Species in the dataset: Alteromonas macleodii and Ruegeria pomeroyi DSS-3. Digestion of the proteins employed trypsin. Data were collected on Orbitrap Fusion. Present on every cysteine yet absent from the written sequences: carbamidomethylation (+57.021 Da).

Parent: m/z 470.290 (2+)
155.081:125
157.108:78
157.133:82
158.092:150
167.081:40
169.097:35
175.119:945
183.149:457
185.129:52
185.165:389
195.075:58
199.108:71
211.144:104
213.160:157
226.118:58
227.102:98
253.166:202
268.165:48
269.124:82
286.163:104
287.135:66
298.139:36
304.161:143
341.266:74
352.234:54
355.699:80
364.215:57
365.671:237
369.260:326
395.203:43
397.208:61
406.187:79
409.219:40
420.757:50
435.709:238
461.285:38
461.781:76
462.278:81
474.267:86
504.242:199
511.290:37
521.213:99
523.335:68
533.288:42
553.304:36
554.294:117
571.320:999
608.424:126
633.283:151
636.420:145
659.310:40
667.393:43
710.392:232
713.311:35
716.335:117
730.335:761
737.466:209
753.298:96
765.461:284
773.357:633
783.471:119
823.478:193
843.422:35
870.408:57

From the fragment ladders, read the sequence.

The neutral mass is 938.565 Da for the 2+ precursor at m/z 470.290.

y ions: C-terminus first, starting mass water plus a proton (19.018):
y1 175.119: +156.101 = R
y2 304.161: +129.042 = E
y4 474.267: +170.106 = a gap consistent with A + V, or G + L/I
y5 571.320: +97.053 = P
Remainder from the last y ion to MH+: 368.25 = an unassigned stretch

From a start of one proton (1.007), the b ions read from the N-terminal end:
b2 213.160: +212.153 = a gap consistent with L/I + V
b3 369.260: +156.100 = R
b5 523.335: +154.075 = a gap consistent with G + P
b6 636.420: +113.085 = L/I
b7 765.461: +129.041 = E
From the final b ion to the whole peptide (MH+ minus water): 156.10 = R

Joining the ladders at b 523.335 and y 474.267: 57.02 = G

What the steps support is <gap 212.153>RPGLER; they leave the rest open. L stands for leucine or isoleucine, which have the same mass.

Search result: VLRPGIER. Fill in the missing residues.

212.153 Da is VL, whose residues add up to 212.152.
The peptide's calculated mass is 938.566 Da.

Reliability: high, 99%
Ion assignments: 571.320 y5 | 175.119 y1 | 185.165 a2 | 369.260 b3 | 765.461 b7 | 710.392 y6-17 | 737.466 a7 | 253.166 b5-18^2 | 823.478 y7-17 | 213.160 b2 | 158.092 y1-17 | 636.420 b6 | 304.161 y2 | 608.424 a6 | 155.081 internal PG | 554.294 y5-17 | 286.163 y5^2 | 474.267 y4 | 355.699 y6-17^2 | 157.108 y1-18 | 461.781 p-17^2 | 341.266 a3 | 523.335 b5 | 287.135 y2-17 | 397.208 internal PGIE | 364.215 y6^2 | 352.234 b3-17 | 420.757 y7^2 | 268.165 internal PGI | 461.285 p-18^2 | 553.304 y5-18
Probable co-eluting peptide: APGGSYAYR (2+, m/z 471.23): 169.097 b2 | 226.118 b3 | 409.219 y3 | 659.310 y5 | 716.335 y6 | 773.357 y7 | 870.408 y8